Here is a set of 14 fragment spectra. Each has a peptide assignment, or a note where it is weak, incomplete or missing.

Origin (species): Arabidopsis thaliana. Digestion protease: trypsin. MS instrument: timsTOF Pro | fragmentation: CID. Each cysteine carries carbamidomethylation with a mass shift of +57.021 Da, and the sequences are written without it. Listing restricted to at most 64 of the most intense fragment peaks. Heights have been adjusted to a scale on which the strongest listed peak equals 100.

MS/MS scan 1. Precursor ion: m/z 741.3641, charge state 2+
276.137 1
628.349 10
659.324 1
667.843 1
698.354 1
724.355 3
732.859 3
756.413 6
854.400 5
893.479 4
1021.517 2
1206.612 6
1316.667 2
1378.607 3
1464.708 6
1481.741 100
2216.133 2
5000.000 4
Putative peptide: FQGQQHQPEQVR [fairly confident]
Explained peaks: b2 at 276.137; y5 at 628.349; y11-NH3^2 at 659.324; y11^2 at 667.843; parent-NH3^2 at 732.859; y6 at 756.413; b7 at 854.400; y7 at 893.479; y10 at 1206.612; y11-H2O at 1316.667; parent at 1481.741

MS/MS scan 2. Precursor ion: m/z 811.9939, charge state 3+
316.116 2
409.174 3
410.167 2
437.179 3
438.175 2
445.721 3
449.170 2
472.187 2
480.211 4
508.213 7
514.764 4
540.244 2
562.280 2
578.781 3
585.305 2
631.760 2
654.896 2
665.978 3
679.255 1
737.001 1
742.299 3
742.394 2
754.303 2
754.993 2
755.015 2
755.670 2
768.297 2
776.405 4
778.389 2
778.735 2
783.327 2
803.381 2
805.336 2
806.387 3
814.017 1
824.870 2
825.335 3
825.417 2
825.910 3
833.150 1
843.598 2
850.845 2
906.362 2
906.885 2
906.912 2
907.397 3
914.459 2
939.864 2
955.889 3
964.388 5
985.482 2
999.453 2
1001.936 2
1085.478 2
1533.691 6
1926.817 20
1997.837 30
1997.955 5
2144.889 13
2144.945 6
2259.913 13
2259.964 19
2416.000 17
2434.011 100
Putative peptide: SSDFADYDDFDEHRDESLDR [fairly confident]
Explained peaks: y7^2 at 445.721; internal DFAD at 449.170; a5 at 480.211; b5 at 508.213; y9^2 at 578.781; b7-H2O at 768.297; y14^2 at 906.362; y16 at 1997.837; y17 at 2144.889; y18 at 2259.913

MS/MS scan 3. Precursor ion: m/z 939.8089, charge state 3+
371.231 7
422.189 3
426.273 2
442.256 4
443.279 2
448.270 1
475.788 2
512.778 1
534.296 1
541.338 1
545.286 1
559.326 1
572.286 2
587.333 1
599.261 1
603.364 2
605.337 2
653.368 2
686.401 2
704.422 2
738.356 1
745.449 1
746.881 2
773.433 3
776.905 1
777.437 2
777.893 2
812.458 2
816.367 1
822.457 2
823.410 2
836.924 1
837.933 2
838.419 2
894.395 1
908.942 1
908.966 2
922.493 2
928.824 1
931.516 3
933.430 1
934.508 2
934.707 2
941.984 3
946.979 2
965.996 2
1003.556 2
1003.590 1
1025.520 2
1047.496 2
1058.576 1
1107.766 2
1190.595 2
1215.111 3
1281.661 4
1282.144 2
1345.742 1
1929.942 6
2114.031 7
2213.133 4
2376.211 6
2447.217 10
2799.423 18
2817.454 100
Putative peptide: EKLAYVALDYEQELETAKSSSSVEK [tentative]
Explained peaks: b3 at 371.231; b5-H2O at 587.333; b5 at 605.337; b6-H2O at 686.401; y9 at 922.493; b9 at 1003.556; y22-H2O^2 at 1215.111; y17 at 1929.942; y19 at 2114.031; y20 at 2213.133; y22 at 2447.217

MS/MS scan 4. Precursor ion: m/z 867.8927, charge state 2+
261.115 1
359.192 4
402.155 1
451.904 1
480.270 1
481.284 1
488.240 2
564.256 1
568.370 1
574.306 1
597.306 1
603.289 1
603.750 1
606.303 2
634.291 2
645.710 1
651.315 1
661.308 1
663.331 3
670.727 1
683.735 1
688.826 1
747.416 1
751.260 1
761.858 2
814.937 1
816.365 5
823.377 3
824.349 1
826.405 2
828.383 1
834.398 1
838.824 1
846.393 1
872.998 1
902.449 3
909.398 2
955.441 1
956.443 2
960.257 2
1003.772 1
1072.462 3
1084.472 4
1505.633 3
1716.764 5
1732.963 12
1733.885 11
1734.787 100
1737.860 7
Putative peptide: TKEEYEEYGASICR [fairly confident]
Explained peaks: b3 at 359.192; b4 at 488.240; y5 at 606.303; b5 at 651.315; y6 at 663.331; y7 at 826.405; b7 at 909.398; y8 at 955.441; y8+i at 956.443; b8 at 1072.462; y9 at 1084.472; y12 at 1505.633; parent at 1734.787

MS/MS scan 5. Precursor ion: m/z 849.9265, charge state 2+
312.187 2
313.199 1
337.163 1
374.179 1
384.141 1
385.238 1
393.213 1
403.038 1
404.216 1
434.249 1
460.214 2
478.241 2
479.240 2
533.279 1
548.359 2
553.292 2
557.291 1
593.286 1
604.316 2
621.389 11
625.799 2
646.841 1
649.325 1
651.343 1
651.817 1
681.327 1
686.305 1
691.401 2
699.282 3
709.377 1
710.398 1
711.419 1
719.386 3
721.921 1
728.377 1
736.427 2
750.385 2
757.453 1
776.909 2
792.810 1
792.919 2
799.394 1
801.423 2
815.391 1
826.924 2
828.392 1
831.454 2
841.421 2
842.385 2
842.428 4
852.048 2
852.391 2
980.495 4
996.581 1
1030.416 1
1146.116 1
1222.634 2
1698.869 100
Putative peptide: DYKAQLEDDPIVHR [tentative]
Explained peaks: b4-H2O at 460.214; y5 at 621.389; y11^2 at 646.841; b6 at 719.386; parent-NH3^2 at 841.421; y8 at 980.495

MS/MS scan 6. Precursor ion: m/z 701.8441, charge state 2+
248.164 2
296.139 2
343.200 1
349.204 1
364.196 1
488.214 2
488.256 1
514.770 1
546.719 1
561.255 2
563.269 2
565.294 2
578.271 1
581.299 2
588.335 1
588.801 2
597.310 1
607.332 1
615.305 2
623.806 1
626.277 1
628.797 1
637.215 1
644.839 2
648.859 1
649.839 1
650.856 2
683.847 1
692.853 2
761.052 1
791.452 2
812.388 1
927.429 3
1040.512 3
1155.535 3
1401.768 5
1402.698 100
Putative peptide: GKREPEDDIDTK [fairly confident]
Explained peaks: y2 at 248.164; b10^2 at 578.271; b11^2 at 628.797; parent-H2O^2 at 692.853; b7 at 812.388; b8 at 927.429; b9 at 1040.512; b10 at 1155.535; parent at 1402.698

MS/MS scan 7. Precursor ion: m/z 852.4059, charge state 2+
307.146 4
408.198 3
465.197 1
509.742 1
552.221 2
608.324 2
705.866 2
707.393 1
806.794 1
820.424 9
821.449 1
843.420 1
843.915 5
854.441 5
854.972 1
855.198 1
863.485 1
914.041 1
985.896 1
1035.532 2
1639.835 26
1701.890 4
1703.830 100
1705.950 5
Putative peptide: FM[+15.9949]STSVGDRVSITCK [fairly confident]
Explained peaks: y2 at 307.146; y3 at 408.198; b5-H2O at 552.221; y7 at 863.485; y9 at 1035.532

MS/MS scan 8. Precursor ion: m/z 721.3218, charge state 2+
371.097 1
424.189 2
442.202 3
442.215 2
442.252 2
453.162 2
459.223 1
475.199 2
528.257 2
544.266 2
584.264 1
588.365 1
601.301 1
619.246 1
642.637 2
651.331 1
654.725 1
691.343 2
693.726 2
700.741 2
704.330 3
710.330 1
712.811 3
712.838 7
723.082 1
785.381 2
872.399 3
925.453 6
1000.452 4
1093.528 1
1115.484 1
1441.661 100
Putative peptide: [-17.0265]-QSKDQSANHNSSR [fairly confident]
Explained peaks: b4-H2O at 424.189; b4 at 442.202; parent-NH3^2 at 712.811; y8 at 872.399; y9 at 1000.452; y10 at 1115.484

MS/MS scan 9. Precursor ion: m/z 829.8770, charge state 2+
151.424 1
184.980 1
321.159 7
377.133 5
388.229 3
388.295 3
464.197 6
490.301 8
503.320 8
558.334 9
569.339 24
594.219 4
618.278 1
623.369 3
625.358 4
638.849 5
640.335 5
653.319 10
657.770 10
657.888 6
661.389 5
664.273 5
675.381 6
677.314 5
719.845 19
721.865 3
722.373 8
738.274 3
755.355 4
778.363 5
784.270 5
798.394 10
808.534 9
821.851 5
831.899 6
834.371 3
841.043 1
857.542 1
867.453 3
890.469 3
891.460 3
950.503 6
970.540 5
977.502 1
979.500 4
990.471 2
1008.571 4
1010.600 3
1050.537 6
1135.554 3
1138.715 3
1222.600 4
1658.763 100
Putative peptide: M[+15.9949]SAMSSASDNASDLKK [tentative]; or MSAM[+15.9949]SSASDNASDLKK [doubtful]
Too few site-determining ions to place the modification firmly.
Explained peaks for the first candidate: y3 at 388.295; y4 at 503.320; y6 at 661.389; y13^2 at 677.314; y8 at 890.469; y9 at 977.502; y11 at 1135.554; y12 at 1222.600

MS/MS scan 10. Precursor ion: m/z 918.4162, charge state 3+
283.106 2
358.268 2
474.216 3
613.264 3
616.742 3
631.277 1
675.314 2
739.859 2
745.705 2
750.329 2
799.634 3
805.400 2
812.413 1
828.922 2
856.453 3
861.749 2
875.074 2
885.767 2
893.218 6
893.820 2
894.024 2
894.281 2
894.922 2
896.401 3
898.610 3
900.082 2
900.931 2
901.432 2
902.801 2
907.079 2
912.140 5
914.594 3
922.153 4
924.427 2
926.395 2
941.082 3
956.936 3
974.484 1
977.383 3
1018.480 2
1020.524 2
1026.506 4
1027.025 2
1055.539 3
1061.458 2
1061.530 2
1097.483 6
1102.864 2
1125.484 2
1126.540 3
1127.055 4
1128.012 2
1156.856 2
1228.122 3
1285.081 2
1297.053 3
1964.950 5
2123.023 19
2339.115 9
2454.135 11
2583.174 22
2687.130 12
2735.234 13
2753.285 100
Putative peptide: GIEDSEASEEVSEIGDKEEKTENTK [fairly confident]
Explained peaks: y18^2 at 1026.506; y20^2 at 1126.540; y17 at 1964.950; y19 at 2123.023; y21 at 2339.115; y22 at 2454.135; y23 at 2583.174; parent at 2753.285

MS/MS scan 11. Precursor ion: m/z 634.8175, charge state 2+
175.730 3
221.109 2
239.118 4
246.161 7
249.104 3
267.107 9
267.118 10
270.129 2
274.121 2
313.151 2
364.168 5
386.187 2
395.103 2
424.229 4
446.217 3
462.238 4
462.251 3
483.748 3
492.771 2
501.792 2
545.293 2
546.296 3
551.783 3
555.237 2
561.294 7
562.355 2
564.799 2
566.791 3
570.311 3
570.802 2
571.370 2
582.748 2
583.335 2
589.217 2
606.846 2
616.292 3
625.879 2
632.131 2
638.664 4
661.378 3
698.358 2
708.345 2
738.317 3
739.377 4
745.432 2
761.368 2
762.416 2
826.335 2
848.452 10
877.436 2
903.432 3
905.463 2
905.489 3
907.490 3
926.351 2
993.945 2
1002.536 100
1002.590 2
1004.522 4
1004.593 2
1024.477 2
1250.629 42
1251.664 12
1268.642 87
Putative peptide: EHPGSTVVTDAR [fairly confident]
Explained peaks: a2 at 239.118; y2 at 246.161; b2-H2O at 249.104; b2 at 267.107; b3 at 364.168; y4 at 462.238; y10-H2O^2 at 492.771; y5 at 561.294; y11^2 at 570.311; b7 at 708.345; y8 at 848.452; y9 at 905.463; y10 at 1002.536; parent at 1268.642

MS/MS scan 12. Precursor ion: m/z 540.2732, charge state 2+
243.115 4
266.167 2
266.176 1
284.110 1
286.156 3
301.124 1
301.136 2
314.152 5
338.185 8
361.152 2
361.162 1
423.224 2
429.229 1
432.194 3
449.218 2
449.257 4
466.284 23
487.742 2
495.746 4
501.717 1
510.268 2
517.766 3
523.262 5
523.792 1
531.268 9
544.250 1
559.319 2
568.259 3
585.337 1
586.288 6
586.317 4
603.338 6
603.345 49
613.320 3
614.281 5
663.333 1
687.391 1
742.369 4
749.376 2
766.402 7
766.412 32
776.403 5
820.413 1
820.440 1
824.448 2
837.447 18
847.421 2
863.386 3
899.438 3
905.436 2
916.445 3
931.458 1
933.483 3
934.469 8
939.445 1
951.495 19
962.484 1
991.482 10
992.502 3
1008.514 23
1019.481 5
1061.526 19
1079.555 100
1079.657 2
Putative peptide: AGNAYHKYR [confident]
Explained peaks: b3 at 243.115; a4 at 286.156; b4 at 314.152; y2 at 338.185; internal YHK at 429.229; y3-NH3 at 449.257; y3 at 466.284; parent-H2O^2 at 531.268; y4-NH3 at 586.317; y4 at 603.338; b6 at 614.281; b7 at 742.369; y5-NH3 at 749.376; y5 at 766.402; y6-NH3 at 820.413; y6 at 837.447; b8 at 905.436; y7-NH3 at 934.469; y7 at 951.495; y8-NH3 at 991.482; y8 at 1008.514; parent at 1079.555

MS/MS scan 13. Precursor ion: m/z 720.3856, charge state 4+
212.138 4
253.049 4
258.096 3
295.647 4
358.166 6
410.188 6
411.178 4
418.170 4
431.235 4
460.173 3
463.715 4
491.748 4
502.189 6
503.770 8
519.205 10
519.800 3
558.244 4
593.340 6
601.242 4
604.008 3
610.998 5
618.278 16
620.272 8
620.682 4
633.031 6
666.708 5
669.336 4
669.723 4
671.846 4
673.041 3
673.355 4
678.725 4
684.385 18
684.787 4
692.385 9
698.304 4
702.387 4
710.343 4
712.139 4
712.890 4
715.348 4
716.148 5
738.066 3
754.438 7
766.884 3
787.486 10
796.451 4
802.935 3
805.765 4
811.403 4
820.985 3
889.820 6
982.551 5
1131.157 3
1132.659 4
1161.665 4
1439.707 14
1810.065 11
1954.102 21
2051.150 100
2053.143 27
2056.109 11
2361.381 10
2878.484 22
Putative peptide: NPCFVPIPGSGLTKLHDKETGITQLR [fairly confident]
Explained peaks: b4-NH3 at 502.189; b4 at 519.205; b5-NH3 at 601.242; y16^3 at 604.008; b5 at 618.278; y17^3 at 633.031; y19^3 at 684.385; b6-NH3 at 698.304; parent-NH3^4 at 716.148; y21^3 at 754.438; b7-NH3 at 811.403; y24^3 at 889.820; y21^2 at 1131.157; y16 at 1810.065; y18 at 1954.102; y19 at 2051.150

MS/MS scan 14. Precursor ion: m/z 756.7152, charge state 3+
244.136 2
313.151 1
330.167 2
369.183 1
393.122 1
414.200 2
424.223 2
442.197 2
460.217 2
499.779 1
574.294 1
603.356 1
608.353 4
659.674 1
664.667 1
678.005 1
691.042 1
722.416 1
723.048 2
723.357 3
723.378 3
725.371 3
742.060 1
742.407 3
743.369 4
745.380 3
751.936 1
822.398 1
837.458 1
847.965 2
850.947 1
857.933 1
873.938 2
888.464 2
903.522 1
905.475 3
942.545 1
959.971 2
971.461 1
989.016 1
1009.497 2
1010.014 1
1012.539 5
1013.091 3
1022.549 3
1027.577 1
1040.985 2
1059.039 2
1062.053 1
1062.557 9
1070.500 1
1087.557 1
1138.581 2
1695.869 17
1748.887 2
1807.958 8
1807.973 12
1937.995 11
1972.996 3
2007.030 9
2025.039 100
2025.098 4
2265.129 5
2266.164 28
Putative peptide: unassigned